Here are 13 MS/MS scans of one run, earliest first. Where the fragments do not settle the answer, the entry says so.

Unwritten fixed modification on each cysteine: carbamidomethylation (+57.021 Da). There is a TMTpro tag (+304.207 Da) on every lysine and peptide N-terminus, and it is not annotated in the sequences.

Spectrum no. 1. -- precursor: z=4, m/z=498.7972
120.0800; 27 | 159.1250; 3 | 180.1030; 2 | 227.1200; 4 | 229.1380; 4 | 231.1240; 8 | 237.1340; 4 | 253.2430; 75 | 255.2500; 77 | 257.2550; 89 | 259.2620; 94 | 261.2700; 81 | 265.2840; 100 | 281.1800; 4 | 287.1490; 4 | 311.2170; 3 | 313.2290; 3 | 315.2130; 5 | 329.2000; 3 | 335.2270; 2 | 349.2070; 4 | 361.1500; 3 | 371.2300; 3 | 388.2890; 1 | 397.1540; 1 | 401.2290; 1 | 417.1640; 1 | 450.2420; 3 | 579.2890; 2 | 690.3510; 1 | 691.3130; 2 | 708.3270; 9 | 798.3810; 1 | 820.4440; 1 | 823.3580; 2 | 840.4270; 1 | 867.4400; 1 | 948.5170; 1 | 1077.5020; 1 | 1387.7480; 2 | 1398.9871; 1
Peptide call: KKDEEFQR - very likely
What each peak is: Imm-F (120.0800); y3 (450.2420); y4 (579.2890); y5-NH3 (691.3130); y5 (708.3270); y6 (823.3580)

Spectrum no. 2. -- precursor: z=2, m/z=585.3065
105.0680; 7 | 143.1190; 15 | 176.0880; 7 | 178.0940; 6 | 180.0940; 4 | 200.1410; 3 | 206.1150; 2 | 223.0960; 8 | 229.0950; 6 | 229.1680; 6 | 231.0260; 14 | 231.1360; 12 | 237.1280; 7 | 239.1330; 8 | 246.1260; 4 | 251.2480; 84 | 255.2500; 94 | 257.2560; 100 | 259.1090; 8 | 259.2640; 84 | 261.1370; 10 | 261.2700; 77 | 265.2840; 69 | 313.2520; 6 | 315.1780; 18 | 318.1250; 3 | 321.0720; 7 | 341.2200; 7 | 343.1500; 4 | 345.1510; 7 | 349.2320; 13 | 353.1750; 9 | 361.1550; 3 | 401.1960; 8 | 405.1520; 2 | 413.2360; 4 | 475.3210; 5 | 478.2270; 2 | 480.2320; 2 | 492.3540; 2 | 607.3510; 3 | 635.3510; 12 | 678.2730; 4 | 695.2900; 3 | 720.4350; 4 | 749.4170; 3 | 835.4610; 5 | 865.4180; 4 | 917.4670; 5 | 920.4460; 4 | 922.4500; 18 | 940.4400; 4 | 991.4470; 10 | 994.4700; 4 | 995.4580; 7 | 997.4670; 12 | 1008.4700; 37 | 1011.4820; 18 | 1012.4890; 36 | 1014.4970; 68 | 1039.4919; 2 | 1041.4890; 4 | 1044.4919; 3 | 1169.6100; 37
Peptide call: GLCLSCR - very likely
What each peak is: y2-NH3 (318.1250); y3-NH3 (405.1520); b2 (475.3210); a3 (607.3510); b3 (635.3510); y5-NH3 (678.2730); y5 (695.2900); b5 (835.4610); p (1169.6100)

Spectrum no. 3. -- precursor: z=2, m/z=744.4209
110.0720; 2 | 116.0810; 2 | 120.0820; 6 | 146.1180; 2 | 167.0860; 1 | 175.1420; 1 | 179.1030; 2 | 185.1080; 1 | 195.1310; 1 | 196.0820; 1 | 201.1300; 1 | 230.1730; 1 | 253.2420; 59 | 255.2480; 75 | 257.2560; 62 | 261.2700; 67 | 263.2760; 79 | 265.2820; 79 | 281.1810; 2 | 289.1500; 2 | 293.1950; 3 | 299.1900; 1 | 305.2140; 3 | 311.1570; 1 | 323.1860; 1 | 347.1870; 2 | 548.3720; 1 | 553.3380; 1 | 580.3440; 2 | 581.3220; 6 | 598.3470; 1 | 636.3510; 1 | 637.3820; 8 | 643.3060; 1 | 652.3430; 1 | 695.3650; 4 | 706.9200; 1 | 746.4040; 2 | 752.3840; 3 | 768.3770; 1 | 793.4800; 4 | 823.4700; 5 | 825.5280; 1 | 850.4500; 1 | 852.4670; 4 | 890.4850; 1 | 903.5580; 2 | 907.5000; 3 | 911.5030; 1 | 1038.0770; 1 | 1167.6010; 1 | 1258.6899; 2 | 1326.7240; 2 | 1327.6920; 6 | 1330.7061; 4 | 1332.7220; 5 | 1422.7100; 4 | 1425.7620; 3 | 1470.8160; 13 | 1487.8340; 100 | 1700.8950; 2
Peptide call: FENGVGEK - very likely
What each peak is: Imm-F (120.0820); tag ion (305.2140); b2 (581.3220); y3 (637.3820); b3 (695.3650); b4 (752.3840); y5 (793.4800); y6-NH3 (890.4850); y6 (907.5000); p (1487.8340)

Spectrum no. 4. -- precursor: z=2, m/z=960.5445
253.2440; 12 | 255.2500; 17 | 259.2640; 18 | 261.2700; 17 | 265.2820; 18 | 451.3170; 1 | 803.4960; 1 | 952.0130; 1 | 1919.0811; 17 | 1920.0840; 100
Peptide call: WQDDMGKK - toss-up
What each peak is: y1 (451.3170); p-NH3++ (952.0130); p (1920.0840)

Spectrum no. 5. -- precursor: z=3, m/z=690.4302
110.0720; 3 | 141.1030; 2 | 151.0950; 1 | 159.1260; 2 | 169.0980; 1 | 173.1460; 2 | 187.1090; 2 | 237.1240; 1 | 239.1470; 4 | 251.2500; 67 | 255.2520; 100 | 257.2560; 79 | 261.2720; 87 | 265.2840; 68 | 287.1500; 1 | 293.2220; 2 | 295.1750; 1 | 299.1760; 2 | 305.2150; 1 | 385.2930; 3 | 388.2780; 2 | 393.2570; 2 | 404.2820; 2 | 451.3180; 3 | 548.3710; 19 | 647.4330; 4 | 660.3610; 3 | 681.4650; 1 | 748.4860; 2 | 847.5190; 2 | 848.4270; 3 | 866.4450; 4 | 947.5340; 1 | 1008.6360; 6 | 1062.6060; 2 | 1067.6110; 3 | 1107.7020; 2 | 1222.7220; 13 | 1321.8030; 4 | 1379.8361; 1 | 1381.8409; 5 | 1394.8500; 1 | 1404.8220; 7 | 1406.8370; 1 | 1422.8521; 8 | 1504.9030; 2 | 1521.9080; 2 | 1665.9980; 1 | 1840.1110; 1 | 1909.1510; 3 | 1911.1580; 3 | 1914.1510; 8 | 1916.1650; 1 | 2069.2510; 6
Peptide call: VKGDVDVTVPK - very likely
What each peak is: tag ion (305.2150); b1 (404.2820); y1 (451.3180); y2 (548.3710); y3 (647.4330); y4 (748.4860); b4 (1008.6360); b5 (1107.7020); b6 (1222.7220); b7 (1321.8030); a8 (1394.8500); b8-H2O (1404.8220); b8 (1422.8521); b9 (1521.9080); y10 (1665.9980)

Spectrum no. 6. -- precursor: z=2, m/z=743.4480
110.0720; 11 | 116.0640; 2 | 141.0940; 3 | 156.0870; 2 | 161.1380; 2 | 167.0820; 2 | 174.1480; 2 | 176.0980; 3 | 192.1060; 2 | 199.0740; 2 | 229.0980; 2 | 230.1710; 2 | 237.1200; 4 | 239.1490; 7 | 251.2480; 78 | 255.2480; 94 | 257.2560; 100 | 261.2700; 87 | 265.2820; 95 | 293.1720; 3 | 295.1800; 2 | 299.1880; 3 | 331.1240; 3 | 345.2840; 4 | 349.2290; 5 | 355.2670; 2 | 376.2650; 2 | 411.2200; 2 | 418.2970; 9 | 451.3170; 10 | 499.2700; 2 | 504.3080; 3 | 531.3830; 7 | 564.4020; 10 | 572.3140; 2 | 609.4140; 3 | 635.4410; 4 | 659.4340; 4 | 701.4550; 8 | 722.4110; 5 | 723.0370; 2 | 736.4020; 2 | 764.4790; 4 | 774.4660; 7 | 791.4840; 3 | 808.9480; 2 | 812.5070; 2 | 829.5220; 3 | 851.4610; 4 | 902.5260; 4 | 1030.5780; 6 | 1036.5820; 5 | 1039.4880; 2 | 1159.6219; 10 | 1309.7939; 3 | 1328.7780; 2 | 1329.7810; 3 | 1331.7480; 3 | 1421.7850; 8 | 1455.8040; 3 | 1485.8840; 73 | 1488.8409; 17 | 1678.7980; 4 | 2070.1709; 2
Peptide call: AQAFEAIK - very likely
What each peak is: y1 (451.3170); b2 (504.3080); y2 (564.4020); y3 (635.4410); b4 (722.4110); y4 (764.4790); b5 (851.4610); p (1485.8840)

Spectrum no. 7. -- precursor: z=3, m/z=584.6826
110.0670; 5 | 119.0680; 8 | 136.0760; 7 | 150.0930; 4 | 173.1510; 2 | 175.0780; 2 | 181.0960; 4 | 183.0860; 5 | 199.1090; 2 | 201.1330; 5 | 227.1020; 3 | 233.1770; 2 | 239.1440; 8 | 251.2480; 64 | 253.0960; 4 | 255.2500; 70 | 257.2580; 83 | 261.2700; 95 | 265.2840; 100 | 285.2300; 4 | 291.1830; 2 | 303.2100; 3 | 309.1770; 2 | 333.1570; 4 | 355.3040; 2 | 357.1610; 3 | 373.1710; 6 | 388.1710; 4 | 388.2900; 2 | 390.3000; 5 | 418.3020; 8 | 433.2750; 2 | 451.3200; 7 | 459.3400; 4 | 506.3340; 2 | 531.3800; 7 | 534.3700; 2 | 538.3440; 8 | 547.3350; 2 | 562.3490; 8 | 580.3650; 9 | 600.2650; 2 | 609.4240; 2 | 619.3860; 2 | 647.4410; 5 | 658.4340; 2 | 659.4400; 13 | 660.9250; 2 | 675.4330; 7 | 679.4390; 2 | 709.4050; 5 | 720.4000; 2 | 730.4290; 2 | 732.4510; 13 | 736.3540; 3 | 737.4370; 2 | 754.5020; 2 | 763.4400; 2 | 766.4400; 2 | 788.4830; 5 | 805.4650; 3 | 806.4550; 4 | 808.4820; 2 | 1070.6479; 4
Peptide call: ISGLGLTPEEK - very likely
What each peak is: a1 (390.3000); b1 (418.3020); y1 (451.3200); b3 (562.3490); y2 (580.3650); a4 (647.4410); b4 (675.4330); y3 (709.4050); b5 (732.4510); y4 (806.4550)

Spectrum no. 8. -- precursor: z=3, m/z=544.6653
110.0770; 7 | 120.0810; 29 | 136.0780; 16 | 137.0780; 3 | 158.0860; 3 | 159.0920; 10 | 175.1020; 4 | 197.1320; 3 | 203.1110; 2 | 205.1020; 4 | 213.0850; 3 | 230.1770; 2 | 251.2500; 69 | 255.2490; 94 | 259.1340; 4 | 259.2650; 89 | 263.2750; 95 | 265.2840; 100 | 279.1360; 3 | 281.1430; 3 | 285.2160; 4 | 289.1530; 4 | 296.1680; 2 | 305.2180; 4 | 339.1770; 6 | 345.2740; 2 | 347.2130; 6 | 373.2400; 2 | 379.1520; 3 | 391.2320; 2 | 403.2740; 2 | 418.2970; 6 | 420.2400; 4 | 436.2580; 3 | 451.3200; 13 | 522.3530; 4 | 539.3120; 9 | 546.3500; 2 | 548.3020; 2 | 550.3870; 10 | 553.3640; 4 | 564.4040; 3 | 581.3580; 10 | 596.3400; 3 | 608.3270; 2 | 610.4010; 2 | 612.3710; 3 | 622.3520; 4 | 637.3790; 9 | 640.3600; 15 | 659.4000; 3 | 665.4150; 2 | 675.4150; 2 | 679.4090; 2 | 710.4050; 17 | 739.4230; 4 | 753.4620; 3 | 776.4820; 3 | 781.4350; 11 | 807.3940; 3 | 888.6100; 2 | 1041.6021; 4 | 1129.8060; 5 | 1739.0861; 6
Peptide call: SFTVTELVK - very likely
What each peak is: Imm-F (120.0810); y1 (451.3200); b2 (539.3120); y2 (550.3870); a3 (612.3710); b3-H2O (622.3520); b3 (640.3600); b4 (739.4230)

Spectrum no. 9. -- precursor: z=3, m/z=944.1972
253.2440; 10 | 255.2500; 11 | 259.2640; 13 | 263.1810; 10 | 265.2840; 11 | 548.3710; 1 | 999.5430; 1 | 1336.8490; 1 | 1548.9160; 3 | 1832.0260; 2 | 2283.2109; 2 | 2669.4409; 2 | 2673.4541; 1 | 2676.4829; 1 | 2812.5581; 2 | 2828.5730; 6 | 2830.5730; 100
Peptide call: ITFDAFPGEPDKELNPK - very likely
What each peak is: y2 (548.3710); b6 (999.5430); y6 (1336.8490); y8 (1548.9160); y11 (1832.0260); b15 (2283.2109); p (2830.5730)

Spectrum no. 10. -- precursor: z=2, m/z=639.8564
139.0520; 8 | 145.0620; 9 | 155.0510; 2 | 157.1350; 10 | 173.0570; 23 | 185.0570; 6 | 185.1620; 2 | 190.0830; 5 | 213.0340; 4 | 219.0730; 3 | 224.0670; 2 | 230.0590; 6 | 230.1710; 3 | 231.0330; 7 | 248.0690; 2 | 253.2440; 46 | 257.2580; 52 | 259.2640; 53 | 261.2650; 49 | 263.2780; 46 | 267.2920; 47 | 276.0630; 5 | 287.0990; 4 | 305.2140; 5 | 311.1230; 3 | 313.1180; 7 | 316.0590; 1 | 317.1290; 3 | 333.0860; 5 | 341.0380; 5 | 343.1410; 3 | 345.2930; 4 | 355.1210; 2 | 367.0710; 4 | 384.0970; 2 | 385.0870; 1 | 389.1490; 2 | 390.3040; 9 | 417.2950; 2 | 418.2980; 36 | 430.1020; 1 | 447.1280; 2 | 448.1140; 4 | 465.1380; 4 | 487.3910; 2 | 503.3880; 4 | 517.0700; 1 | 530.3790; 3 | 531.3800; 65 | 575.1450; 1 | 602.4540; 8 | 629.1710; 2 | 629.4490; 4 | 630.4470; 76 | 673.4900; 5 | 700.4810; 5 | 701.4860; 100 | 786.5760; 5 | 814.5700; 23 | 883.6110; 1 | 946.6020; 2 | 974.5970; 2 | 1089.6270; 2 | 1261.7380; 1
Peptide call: ILVALCDGN - near certain
What each peak is: y2-NH3 (173.0570); y2 (190.0830); CD-CO internal (248.0690); CD internal (276.0630); y3-H2O (287.0990); tag ion (305.2140); CDG internal (333.0860); LCD internal (389.1490); a1 (390.3040); b1 (418.2980); y4-H2O (447.1280); y4-NH3 (448.1140); y4 (465.1380); a2 (503.3880); b2 (531.3800); a3 (602.4540); b3 (630.4470); a4 (673.4900); b4 (701.4860); a5 (786.5760); b5 (814.5700); a6 (946.6020); b6 (974.5970); b7 (1089.6270)

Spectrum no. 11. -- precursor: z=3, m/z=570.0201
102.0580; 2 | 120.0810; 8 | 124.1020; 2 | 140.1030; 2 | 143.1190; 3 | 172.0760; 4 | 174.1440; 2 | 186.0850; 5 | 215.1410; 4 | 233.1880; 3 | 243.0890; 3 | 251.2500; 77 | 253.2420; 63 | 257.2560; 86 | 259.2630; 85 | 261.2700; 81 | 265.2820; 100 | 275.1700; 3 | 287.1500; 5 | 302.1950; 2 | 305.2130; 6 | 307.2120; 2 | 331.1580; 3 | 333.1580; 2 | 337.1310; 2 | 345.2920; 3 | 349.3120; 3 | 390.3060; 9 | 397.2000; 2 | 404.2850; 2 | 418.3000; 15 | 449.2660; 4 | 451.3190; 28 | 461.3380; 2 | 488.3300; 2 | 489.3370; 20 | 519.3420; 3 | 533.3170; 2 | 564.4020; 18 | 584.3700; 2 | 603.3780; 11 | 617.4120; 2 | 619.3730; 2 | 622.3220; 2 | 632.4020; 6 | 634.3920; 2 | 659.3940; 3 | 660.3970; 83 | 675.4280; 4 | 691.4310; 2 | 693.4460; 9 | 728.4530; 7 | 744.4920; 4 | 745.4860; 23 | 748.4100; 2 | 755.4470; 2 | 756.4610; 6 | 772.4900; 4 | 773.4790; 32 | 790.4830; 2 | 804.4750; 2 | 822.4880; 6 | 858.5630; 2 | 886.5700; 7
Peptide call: LANGLLEELK - near certain
What each peak is: tag ion (305.2130); a1 (390.3060); b1 (418.3000); y1 (451.3190); a2 (461.3380); b2 (489.3370); y2 (564.4020); b3 (603.3780); a4 (632.4020); b4 (660.3970); y3-H2O (675.4280); y3 (693.4460); a5 (745.4860); b5-NH3 (756.4610); b5 (773.4790); y4-H2O (804.4750); y4 (822.4880); b6 (886.5700)

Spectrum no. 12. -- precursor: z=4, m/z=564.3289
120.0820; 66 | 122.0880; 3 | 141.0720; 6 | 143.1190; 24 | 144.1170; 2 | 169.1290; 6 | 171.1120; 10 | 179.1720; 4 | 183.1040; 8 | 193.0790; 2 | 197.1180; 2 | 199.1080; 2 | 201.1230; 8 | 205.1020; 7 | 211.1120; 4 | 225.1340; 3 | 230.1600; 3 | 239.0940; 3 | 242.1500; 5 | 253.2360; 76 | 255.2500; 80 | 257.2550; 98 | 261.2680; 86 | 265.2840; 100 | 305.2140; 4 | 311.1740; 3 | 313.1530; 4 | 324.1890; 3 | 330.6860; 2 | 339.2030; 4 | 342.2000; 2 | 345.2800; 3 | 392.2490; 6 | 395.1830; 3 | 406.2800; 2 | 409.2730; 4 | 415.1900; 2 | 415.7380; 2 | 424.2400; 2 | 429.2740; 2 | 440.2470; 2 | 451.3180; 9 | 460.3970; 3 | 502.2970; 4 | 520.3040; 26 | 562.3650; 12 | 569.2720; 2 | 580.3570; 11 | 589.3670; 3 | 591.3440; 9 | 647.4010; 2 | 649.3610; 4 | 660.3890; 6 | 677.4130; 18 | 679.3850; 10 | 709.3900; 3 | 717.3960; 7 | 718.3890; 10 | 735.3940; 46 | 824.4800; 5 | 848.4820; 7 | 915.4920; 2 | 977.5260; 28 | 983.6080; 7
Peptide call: SQASGIEVIQLFPEK - near certain
What each peak is: Imm-F (120.0820); tag ion (305.2140); IEV-H2O internal (324.1890); IEV internal (342.2000); b1 (392.2490); y1 (451.3180); b2-H2O (502.2970); b2 (520.3040); y2 (580.3570); b3 (591.3440); y3-NH3 (660.3890); y3 (677.4130); b5-H2O (717.3960); b5 (735.3940); y4 (824.4800); b6 (848.4820); b7 (977.5260)

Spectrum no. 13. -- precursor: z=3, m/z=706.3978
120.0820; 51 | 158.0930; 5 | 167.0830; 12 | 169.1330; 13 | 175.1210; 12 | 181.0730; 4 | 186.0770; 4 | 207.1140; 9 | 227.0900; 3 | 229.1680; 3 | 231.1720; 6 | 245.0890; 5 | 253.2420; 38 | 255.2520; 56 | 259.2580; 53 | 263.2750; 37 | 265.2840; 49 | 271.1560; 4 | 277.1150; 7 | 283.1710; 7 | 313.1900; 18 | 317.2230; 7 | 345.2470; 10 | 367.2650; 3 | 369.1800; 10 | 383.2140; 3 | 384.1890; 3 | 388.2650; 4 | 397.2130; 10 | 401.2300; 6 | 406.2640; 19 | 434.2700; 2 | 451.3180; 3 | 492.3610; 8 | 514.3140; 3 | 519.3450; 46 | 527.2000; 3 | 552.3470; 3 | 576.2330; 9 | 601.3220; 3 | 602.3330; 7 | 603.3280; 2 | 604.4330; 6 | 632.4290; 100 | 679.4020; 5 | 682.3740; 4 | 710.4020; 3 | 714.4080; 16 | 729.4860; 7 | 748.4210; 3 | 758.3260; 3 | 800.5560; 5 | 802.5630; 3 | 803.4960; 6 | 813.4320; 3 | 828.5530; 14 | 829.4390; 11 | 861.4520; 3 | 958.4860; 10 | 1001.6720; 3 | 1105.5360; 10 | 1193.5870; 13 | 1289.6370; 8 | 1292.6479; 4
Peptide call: TLLPVPSFEDISIPER - near certain
What each peak is: Imm-F (120.0820); y1-NH3 (158.0930); y1 (175.1210); y3-NH3 (384.1890); b1 (406.2640); b2 (519.3450); PSFED internal (576.2330); y5 (601.3220); a3 (604.4330); b3 (632.4290); y6 (714.4080); b4 (729.4860); a5 (800.5560); b5 (828.5530); y7 (829.4390); y8 (958.4860); y9 (1105.5360); y11 (1289.6370)

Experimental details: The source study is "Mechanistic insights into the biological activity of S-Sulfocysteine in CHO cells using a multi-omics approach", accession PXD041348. Taxonomy: Cricetulus griseus. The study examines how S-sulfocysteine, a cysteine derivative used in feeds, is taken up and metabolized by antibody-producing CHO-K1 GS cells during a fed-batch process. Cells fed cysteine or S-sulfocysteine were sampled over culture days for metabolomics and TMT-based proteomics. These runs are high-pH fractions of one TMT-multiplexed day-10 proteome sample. Sample details: run type: fraction series; strain: CHO-K1 GS; material: cells; extract: tryptic peptides, high pH reversed-phase fraction; fraction: fraction 3. Proteolytic enzyme: trypsin. Run on timsTOF Pro.